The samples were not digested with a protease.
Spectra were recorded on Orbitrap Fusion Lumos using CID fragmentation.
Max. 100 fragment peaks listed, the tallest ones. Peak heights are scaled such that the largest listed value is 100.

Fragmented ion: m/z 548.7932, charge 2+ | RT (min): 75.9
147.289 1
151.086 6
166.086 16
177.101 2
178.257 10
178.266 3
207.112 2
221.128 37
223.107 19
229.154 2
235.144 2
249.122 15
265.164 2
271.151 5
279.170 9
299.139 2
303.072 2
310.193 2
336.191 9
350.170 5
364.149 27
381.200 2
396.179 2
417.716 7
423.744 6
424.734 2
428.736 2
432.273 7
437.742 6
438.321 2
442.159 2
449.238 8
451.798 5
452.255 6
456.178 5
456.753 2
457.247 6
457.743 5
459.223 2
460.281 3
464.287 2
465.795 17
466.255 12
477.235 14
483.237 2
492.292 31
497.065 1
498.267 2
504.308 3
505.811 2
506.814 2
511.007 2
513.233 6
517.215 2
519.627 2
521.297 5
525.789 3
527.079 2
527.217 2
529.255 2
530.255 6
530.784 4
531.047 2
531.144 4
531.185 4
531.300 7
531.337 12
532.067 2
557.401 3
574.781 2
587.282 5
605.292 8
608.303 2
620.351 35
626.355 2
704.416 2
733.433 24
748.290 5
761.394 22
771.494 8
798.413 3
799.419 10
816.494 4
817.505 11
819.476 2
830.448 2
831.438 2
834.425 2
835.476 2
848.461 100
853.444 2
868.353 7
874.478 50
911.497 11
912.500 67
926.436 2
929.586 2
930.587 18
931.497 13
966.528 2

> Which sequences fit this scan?
TFDLQRIGF
Match probability: 0.99

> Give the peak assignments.
y1+ = 166.086, y2+ = 223.107, y3+ = 336.191, y4+ = 492.292, y5+ = 620.351, y6+ = 733.433, y7+ = 848.461, y7++ = 424.734, y8++ = 498.267, b2+ = 249.122, b3+ = 364.149, b4+ = 477.235, b5+ = 605.292, b6+ = 761.394, b6++ = 381.200, b7+ = 874.478, b7++ = 437.742, b8+ = 931.497, b8++ = 466.255, y7-H2O+ = 830.448, y7-NH3+ = 831.438, b4-H2O+ = 459.223, b5-H2O+ = 587.282, b7-H2O++ = 428.736, b8-H2O++ = 457.247, b8-NH3++ = 457.743, a2+ = 221.128, a4+ = 449.238

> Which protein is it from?
Dolichyl-diphosphooligosaccharide--protein glycosyltransferase subunit TUSC3 (TUSC3, Q13454), residues 165 to 173.

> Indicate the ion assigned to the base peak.
m/z 848.461 = y7+; the last 7 residues (DLQRIGF), charge 1+.

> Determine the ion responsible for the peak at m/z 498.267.
Peak at m/z 498.267, assigned y8++: the last 8 residues (FDLQRIGF), charge 2+.

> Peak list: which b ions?
b2, b3, b4, b5, b6, b7 and b8.